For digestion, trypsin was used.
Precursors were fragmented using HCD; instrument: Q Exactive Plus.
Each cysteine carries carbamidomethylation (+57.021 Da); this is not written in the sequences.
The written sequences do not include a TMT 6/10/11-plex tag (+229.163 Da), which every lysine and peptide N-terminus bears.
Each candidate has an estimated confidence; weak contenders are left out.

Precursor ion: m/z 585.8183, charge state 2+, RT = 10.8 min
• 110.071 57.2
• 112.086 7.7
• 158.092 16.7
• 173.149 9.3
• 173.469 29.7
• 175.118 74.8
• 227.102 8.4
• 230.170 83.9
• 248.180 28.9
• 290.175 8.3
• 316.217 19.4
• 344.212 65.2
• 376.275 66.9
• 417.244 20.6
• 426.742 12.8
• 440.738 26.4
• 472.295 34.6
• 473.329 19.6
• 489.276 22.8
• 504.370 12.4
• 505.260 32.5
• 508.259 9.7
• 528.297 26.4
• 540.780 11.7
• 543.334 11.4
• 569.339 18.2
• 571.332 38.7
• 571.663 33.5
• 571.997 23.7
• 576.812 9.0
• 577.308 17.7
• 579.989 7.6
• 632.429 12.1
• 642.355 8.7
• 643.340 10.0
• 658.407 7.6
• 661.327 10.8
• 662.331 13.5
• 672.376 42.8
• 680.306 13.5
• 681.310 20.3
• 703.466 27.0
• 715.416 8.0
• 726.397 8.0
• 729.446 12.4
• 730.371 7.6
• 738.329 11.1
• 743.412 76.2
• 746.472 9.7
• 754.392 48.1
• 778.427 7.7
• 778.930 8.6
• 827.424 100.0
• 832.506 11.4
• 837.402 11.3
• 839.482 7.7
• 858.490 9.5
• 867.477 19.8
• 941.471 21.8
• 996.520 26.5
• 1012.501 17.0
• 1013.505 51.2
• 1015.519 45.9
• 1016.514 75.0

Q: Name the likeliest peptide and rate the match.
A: NPSPELER
Match confidence: 99%

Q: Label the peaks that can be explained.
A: {"immonium R-NH3": 112.086, "y_1-NH3": 158.092, "y_1": 175.118, "whole tag": 230.170, "a_1": 316.217, "b_1": 344.212, "y_3": 417.244, "b_3": 528.297, "parent-H2O²⁺": 576.812, "parent-NH3²⁺": 577.308, "y_5": 643.340, "a_5": 726.397, "y_6": 730.371, "b_5": 754.392, "y_7": 827.424, "a_6": 839.482, "b_6": 867.477, "b_7": 996.520}

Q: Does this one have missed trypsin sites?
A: Missed cleavages: none.

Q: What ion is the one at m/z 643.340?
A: m/z 643.340 is identified as y_5, representing the last 5 residues (PELER), charge 1+.